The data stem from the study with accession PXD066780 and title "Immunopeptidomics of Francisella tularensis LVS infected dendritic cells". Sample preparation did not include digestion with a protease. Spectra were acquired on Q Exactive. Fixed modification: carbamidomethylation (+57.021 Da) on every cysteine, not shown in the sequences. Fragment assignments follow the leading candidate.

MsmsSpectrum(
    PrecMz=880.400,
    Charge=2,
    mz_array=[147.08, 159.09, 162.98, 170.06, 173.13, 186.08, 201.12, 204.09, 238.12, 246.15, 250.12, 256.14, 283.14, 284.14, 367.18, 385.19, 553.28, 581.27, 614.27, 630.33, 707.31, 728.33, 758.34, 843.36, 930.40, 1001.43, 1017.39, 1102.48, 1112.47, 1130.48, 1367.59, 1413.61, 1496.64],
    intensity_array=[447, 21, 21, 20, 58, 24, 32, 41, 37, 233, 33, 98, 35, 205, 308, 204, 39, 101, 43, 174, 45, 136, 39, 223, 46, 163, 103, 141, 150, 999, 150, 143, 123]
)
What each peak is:
y1: 147.08
y2: 246.15
y5: 630.33
b6: 581.27
b7: 728.33
b8: 843.36
b9: 930.40
b10: 1001.43
b11: 1130.48
b12++: 614.27
b13: 1413.61
b13++: 707.31
b11-H2O: 1112.47
b14-H2O: 1496.64
a6: 553.28
a11: 1102.48
internal TV-CO: 173.13
internal TV: 201.12
internal PW-CO: 256.14
internal PW: 284.14
internal PWT-H2O: 367.18
internal PWT: 385.19
immonium W: 159.09
Suggested sequence: IGGDTHFDSAEPWTVQ
Probability: 99%
Backbone bonds with an ion: 10 of 15
Protein: Matrix metalloproteinase-14 (Mmp14, P53690)
Organism: Mus musculus